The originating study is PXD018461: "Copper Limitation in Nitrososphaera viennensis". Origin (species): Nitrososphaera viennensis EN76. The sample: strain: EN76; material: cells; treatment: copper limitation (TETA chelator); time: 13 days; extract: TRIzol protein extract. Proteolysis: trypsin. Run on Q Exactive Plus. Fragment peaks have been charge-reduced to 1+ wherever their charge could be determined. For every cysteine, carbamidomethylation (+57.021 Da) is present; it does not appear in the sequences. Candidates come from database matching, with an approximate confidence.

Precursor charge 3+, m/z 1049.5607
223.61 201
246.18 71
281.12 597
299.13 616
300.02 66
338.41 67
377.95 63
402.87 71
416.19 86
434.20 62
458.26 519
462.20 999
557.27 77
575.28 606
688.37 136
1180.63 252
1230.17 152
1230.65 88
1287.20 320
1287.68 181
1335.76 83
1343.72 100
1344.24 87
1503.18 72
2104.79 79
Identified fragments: 246.18: y2; 458.26: y4; 1180.63: y21 2+; 1230.17: y22 2+; 299.13: b3; 462.20: b4; 575.28: b5; 688.37: b6; 281.12: b3-H2O; 557.27: b5-H2O; 434.20: a4
Sequences that fit: {"(carb)-PTGYILVNCTLGSEEKIISEISKLPDVK": "40%"}